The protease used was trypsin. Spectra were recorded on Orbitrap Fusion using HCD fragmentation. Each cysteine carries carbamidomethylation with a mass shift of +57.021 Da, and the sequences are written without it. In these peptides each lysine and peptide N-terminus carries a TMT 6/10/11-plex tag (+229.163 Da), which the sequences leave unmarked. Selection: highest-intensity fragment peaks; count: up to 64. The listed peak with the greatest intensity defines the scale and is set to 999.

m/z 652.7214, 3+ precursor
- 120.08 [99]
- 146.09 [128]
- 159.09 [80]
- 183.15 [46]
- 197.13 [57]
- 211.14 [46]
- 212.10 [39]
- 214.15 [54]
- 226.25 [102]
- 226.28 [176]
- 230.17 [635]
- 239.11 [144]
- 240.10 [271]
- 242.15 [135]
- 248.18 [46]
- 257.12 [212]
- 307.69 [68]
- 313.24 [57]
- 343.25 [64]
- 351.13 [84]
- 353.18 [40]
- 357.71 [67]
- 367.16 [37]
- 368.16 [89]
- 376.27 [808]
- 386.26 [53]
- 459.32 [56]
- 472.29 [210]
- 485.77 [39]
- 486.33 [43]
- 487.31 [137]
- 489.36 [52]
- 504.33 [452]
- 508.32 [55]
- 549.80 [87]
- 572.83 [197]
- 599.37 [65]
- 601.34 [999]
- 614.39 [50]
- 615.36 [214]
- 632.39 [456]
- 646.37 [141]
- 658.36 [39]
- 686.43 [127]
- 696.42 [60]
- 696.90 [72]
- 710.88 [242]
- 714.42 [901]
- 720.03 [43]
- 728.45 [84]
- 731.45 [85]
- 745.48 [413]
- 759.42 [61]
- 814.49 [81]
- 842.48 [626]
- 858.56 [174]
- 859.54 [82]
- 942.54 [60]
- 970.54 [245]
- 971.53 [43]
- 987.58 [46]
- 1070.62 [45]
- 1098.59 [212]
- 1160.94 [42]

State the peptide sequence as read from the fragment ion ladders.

The precursor at m/z 652.7214, charge 3+, has a neutral mass of 1955.142 Da.

We read the y series from the C-terminus, starting from water plus a proton (19.018):
y1 376.27: +357.25 = K(+229.16)
y2 504.33: +128.06 = Q
y3 632.39: +128.06 = Q
y4 745.48: +113.09 = L/I
y5 858.56: +113.08 = L/I
Subtract the last y ion from the whole peptide (MH+): 1097.59 = a gap, left open

b fragments, read from the N-terminus, starting with one proton (1.007):
b1 343.25: +342.24 = L/I with the terminal +229.16
b2 472.29: +129.04 = E
b3 601.34: +129.05 = E
b4 714.42: +113.08 = L/I
b5 842.48: +128.06 = Q
b6 970.54: +128.06 = Q
b7 1098.59: +128.05 = Q

LEEIQQQILQQK, calculated mass 1955.146 Da, is the peptide that was matched. The masses do not tell L from I, so that choice is not read from the ladders.

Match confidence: 99%
Matched peaks: 601.34 is b(3) | 714.42 is b(4) | 376.27 is y(1) | 230.17 is cleaved tag | 842.48 is b(5) | 632.39 is y(3) | 504.33 is y(2) | 745.48 is y(4) | 970.54 is b(6) | 615.36 is y(3)-NH3 | 257.12 is internal QQ | 1098.59 is b(7) | 472.29 is b(2) | 858.56 is y(5) | 487.31 is y(2)-NH3 | 242.15 is internal IQ | 686.43 is a(4) | 728.45 is y(4)-NH3 | 814.49 is a(5) | 343.25 is b(1) | 942.54 is a(6) | 696.42 is b(4)-H2O | 214.15 is internal IQ-CO